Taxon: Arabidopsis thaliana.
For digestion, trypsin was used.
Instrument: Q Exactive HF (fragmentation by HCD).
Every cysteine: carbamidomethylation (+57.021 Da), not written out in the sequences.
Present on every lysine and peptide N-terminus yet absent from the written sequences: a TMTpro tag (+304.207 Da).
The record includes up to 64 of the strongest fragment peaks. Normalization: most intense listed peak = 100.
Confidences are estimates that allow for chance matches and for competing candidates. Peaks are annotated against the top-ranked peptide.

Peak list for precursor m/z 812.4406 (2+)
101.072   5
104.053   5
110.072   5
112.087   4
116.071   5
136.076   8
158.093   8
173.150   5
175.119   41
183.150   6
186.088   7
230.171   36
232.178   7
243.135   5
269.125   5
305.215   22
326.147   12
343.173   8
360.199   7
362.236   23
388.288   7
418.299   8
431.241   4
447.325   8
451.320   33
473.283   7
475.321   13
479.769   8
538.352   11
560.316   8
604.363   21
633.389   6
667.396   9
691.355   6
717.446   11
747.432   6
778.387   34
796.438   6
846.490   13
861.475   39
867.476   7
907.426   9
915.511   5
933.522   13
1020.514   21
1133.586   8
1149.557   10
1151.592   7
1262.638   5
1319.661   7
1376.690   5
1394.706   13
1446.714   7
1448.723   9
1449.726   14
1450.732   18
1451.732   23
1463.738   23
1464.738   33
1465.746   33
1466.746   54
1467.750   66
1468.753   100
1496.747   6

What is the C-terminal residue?
R, arginine.

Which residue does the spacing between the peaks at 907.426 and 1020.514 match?
The observed gap, 113.088, agrees with the residue mass of leucine or isoleucine (L/I), 113.084.

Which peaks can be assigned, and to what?
175.12 (y1); 778.39 (y7); 362.24 (b1); 305.22 (tag ion); 1020.51 (y9); 604.36 (b3); 846.49 (b5); 933.52 (b6); 475.32 (b2); 717.45 (b4); 1149.56 (y10); 907.43 (y8); 343.17 (y3-NH3); 158.09 (y1-NH3); 560.32 (y5); 447.33 (a2); 1133.59 (b8-H2O); 473.28 (y4); 360.20 (y3); 1151.59 (b8); 691.36 (y6); 915.51 (b6-H2O); 1262.64 (y11); 101.07 (immonium Q); 104.05 (immonium M); 112.09 (immonium R-NH3)

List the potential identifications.
GIELESMSIGQR (prob. 0.99)

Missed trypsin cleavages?
None present.

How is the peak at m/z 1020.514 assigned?
mz=1020.514; ion=y9; description=the last 9 residues (LESMSIGQR), charge 1+